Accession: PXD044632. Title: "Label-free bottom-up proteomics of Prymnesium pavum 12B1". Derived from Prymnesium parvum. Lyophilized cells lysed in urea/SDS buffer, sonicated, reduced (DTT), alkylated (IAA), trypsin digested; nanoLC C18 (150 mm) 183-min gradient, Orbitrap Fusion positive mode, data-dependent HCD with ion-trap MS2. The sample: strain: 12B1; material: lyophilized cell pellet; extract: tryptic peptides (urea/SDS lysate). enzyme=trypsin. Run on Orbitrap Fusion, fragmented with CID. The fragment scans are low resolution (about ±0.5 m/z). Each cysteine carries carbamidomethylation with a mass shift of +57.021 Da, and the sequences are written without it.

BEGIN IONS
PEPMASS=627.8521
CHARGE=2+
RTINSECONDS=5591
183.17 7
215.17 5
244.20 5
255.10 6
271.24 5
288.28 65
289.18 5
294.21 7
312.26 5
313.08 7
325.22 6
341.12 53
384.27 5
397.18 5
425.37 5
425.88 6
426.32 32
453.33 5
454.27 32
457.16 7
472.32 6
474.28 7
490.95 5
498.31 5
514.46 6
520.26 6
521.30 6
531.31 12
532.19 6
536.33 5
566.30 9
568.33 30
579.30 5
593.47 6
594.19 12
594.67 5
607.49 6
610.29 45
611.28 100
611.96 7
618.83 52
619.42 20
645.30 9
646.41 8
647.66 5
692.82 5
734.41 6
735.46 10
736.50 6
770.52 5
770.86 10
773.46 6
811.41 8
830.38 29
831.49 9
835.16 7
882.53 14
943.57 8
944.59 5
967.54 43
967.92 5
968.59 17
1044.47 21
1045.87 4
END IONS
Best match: PLTLGQLEDIR, probability 99%
PTMs: none | Chemical formula: C55H95N15O18 | Precursor error: -6.6 ppm | Share of listed intensity explained: 38% | Bond coverage: 7 of 10 | Species: Prymnesium parvum | Observed mass: 1253.690 Da | Termini: one end was not made by the enzyme | Order not shown by the fragments: L7-D9, I10-R11
Annotation:
- y2 +IR, 288.28
- y5 +LED, 645.30
- y6 +Q, 773.46
- y7 +G, 830.38
- y8 +L, 943.57
- y8^2, 472.32
- y9 +T, 1044.47
- y10^2 +L, 579.30
- b3 +PLT, 312.26
- b4 +L, 425.37
- b6 +GQ, 610.29
- b9 +LED, 967.54
- b3-H2O, 294.21
- a2, 183.17
- a4, 397.18
- precursor-H2O^2, 618.83
- y7 M+1, 831.49
- y8 M+1, 944.59